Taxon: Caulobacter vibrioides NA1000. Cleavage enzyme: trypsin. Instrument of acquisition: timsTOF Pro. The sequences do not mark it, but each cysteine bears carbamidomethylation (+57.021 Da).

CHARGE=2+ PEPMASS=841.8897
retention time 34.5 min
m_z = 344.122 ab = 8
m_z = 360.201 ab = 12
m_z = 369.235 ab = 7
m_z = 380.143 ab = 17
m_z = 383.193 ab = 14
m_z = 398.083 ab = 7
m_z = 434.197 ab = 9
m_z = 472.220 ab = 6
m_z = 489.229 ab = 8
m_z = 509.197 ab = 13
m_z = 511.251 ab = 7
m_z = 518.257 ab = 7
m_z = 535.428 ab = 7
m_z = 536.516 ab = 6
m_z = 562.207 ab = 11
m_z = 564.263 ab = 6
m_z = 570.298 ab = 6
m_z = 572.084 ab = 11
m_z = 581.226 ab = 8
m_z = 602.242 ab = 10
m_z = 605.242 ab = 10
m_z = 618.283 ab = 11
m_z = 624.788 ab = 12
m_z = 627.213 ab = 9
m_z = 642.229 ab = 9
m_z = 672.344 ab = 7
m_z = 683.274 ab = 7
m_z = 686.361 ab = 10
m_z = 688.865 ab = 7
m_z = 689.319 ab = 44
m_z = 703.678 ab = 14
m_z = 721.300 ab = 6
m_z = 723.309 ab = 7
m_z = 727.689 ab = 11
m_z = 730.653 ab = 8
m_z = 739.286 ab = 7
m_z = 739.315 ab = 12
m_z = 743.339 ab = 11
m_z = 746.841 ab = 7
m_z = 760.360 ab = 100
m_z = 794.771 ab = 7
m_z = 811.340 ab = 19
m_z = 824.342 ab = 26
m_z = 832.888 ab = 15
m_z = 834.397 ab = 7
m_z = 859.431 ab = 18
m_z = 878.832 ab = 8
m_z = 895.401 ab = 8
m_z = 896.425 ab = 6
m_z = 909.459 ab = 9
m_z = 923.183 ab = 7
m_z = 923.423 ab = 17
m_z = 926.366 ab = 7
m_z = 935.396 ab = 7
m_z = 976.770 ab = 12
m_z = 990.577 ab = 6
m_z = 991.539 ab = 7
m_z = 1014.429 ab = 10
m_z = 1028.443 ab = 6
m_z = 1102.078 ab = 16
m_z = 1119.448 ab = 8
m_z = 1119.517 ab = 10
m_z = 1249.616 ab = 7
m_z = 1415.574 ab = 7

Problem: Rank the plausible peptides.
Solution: LASYEEMVAAQ[+0.9840]ENAR
Probability correct: 85%
Other possibilities: LASYEEMVAAQEN[+0.9840]AR (confidence 10%)

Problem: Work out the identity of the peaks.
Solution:
ion	m/z
y3	360.201
y4-NH3	472.220
b5	564.263
y5	618.283
y11++	624.788
y6	689.319
y7-NH3	743.339
y7	760.360
b7	824.342
precursor-H2O++	832.888
y8	859.431
b8	923.423
y10	1119.517